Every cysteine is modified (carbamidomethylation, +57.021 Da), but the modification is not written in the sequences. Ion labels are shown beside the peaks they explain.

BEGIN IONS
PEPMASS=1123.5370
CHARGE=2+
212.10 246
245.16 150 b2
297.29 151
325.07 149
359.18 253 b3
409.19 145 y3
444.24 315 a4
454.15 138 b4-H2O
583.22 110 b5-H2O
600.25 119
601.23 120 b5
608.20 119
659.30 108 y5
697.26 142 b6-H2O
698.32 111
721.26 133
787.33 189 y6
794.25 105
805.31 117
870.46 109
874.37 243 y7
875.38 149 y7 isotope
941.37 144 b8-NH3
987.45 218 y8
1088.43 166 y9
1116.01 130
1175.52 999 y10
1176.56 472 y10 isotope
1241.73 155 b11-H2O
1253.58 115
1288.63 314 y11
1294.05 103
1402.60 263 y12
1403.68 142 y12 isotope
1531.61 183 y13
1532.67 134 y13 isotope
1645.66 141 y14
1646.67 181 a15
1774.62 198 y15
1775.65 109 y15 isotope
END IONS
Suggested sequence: FPNIENENISTLSQSYYAR
ID confidence: 99%
Chemical formula: C99H148N26O34
Theoretical neutral mass: 2245.0651 Da
Share of listed intensity explained: 78%
Bond coverage: 14 of 18
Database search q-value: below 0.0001
Neutral mass: 2245.059 Da

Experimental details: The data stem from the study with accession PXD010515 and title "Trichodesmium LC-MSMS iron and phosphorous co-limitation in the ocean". Sample source (organism): Trichodesmium erythraeum IMS101. Experimental condition: strain: IMS101. The protein sample was treated with trypsin for digestion. Mass spectrometer: Orbitrap Fusion. Low-resolution MS/MS; allow 0.5 m/z on fragment masses.